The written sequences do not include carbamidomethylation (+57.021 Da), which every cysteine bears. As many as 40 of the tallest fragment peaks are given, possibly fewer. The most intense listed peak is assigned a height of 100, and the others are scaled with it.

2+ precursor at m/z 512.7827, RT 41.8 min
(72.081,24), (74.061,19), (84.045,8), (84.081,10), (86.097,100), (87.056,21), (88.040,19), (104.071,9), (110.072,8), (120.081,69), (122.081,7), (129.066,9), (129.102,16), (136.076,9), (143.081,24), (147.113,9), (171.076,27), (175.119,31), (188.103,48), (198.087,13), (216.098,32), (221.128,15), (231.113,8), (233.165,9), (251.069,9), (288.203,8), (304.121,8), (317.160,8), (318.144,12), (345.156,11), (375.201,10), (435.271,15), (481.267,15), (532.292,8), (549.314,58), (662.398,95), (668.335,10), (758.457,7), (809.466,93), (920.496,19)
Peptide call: NTFLNFLR 0.99
Calculated mass: 1023.5502 Da
Explained intensity: 68%
Neutral mass: 1023.551 Da
Fragment assignments: immonium L/I at 86.097 | y5+ at 662.398 | y6+ at 809.466 | immonium F at 120.081 | y4+ at 549.314 | a2+ at 188.103 | b2+ at 216.098 | y1+ at 175.119 | a1+ at 87.056 | immonium T at 74.061 | y3+ at 435.271 | b2-H2O+ at 198.087 | b3-H2O+ at 345.156 | internal-FLN at 375.201 | y4-NH3+ at 532.292 | y2+ at 288.203

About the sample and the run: The material is from Pocillopora acuta. Sample conditions: material: whole larvae (pool of 10); time: stage 4 settler. The protease here was trypsin. Setup: Q Exactive HF, HCD.